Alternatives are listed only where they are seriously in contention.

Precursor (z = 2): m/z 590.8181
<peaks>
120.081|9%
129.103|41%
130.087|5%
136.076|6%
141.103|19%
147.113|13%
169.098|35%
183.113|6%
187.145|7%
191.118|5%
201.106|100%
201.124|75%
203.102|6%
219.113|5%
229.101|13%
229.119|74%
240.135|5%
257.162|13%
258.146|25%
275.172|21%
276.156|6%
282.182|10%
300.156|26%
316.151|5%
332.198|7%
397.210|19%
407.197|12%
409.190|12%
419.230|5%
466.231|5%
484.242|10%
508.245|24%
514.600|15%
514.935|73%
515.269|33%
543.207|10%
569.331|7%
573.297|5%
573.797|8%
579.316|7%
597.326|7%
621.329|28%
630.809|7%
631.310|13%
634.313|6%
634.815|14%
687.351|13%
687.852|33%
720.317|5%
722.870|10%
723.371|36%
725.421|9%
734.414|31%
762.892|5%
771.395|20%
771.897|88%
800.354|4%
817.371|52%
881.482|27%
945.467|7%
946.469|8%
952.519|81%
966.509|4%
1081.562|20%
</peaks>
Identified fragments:
m/z 147.113: y1 +K
m/z 276.156: y2 +E
m/z 407.197: y3 +M
m/z 508.245: y4 +T
m/z 621.329: y5 +L
m/z 734.414: y6 +L
m/z 881.482: y7 +F
m/z 952.519: y8 +A
m/z 1081.562: y9 +E
m/z 229.119: b2 +VE
m/z 300.156: b3 +A
m/z 129.103: y1-H2O
m/z 130.087: y1-NH3
m/z 258.146: y2-H2O
m/z 201.124: a2
m/z 332.198: int. AFL
m/z 120.081: F immonium
Candidate peptides: {"VEAFLLTMEK": "99%"}
Monoisotopic mass: 1179.6209 Da
Matched intensity: 39%
Cleavages seen: 9 of 9
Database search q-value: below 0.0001
Observed mass: 1179.622 Da
Order not fixed by the main ion series: none

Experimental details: Biological source: Cricetulus griseus. Recorded for this sample: strain: CHO-K1GS (non-antibody producing); material: cell pellet; medium: CD FortiCHO with 4 mM L-glutamine; treatment: cycloheximide before harvest; dose: 100 µg/ml for 5 min; time: 96 h (exponential phase). Protein digestion was performed with trypsin. The instrument was Orbitrap Eclipse, and the fragmentation method was HCD.